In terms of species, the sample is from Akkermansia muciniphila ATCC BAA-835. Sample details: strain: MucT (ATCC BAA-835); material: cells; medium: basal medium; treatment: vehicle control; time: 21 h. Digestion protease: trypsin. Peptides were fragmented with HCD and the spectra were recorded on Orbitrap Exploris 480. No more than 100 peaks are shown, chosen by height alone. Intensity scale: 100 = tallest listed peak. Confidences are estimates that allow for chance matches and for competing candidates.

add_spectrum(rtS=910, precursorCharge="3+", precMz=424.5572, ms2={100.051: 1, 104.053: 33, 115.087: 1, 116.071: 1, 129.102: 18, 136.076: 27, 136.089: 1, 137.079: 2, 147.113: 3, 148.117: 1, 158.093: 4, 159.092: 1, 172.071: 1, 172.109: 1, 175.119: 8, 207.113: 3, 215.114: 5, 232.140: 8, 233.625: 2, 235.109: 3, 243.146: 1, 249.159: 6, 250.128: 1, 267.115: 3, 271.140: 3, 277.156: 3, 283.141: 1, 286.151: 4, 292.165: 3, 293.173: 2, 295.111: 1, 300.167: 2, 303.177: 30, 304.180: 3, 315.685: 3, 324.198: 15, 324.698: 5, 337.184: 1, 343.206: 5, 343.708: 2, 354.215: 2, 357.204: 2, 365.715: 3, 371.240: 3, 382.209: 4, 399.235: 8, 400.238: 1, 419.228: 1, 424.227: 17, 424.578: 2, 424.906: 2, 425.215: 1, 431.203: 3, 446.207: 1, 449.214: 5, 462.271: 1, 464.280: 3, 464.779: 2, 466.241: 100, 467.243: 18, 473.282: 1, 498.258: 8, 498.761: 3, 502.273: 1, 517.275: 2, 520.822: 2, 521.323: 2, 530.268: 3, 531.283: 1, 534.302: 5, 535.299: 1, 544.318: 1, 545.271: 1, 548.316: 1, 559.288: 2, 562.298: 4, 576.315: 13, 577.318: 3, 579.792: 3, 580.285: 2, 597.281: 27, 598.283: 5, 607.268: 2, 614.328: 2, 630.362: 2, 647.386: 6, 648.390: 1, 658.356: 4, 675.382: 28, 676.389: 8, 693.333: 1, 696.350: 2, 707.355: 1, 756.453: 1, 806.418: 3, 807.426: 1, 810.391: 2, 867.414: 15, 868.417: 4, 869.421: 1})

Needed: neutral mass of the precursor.
First m/z − 1.00728, then × 3: 1270.650 Da.

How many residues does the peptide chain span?
Residue count: 11.

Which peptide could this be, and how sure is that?
  LYKGNVMYAGR: 0.99

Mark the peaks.
466.241: y4
104.053: immonium M
303.177: y3
675.382: b6
597.281: y5
136.076: immonium Y
467.243: y4 iso1
867.414: y8
576.315: b5
175.119: y1
232.140: y2
399.235: internal KGNV
498.258: y9^2
676.389: b6 iso1
647.386: a6
249.159: a2
598.283: y5 iso1
449.214: y4-17
215.114: y2-17
868.417: y8 iso1
658.356: b6-17
158.093: y1-17
286.151: y3-17
577.318: b5 iso1
579.792: y10^2
271.140: internal GNV
304.180: y3 iso1
207.113: internal YA-28
806.418: b7
267.115: internal MY-28
277.156: b2
292.165: internal YK
498.761: y9^2 iso1
235.109: internal YA
233.625: y4^2
559.288: b5-17
696.350: y6
810.391: y7
300.167: internal KGN
137.079: immonium Y iso1
548.316: a5
400.238: internal KGNV iso1
807.426: b7 iso1
462.271: b4
295.111: internal MY
172.071: internal GN
648.390: a6 iso1
869.421: y8 iso2

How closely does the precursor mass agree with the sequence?
The calculated m/z equals 424.5570; accordingly, the error equals +0.4 ppm.

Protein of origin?
Argininosuccinate synthase (argG, B2UP27), residues 370 to 380.

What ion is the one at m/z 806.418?
The peak at m/z 806.418 is the ion b7, which here means the first 7 residues (LYKGNVM), charge 1+.